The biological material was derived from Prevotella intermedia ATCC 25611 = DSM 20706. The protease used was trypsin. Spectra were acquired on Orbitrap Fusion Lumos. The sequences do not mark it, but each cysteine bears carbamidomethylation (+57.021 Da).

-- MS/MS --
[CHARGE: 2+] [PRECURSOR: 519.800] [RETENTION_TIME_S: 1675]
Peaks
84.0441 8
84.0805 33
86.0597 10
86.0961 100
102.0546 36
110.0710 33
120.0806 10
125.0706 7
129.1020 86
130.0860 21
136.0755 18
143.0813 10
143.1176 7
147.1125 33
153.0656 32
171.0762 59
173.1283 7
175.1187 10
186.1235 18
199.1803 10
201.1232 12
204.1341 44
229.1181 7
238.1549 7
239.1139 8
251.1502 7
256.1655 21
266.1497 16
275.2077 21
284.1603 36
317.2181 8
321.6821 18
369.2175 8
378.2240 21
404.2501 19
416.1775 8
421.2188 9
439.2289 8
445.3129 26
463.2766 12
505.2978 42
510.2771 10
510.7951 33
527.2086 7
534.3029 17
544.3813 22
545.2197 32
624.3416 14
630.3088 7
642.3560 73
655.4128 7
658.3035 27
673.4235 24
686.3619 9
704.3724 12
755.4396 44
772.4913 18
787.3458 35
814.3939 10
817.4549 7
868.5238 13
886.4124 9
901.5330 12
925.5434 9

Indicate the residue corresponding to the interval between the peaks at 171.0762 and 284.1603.
Between the peaks lies a gap of 113.0841, matching leucine or isoleucine (L/I), for which the residue mass is 113.0841.

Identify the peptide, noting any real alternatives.
[+42.0106]-AGIIHTSIGK - 90%

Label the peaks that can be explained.
147.1125 -> y1; 204.1341 -> y2; 317.2181 -> y3; 404.2501 -> y4; 505.2978 -> y5; 642.3560 -> y6; 321.6821 -> y6^2+; 755.4396 -> y7; 378.2240 -> y7^2+; 868.5238 -> y8; 925.5434 -> y9; 463.2766 -> y9^2+; 171.0762 -> b2; 284.1603 -> b3; 534.3029 -> b5; 129.1020 -> y1-H2O; 130.0860 -> y1-NH3; 186.1235 -> y2-H2O; 624.3416 -> y6-H2O; 369.2175 -> y7-H2O^2+; 153.0656 -> b2-H2O; 266.1497 -> b3-H2O; 704.3724 -> b7-H2O; 817.4549 -> b8-H2O; 86.0597 -> a1; 143.0813 -> a2; 256.1655 -> a3; 510.7951 -> precursor-H2O^2+; 173.1283 -> internal-SI-CO; 201.1232 -> internal-SI; 239.1139 -> internal-HT; 251.1502 -> internal-IH; 439.2289 -> internal-IHTS; 84.0805 -> immonium K-NH3; 86.0961 -> immonium L/I; 110.0710 -> immonium H

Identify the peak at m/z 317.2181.
m/z 317.2181 represents y3, namely the last 3 residues (IGK), charge 1+.

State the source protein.
Large ribosomal subunit protein uL1 (rplA, A0A0H5B650), residues 168 to 177.

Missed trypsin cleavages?
No, none.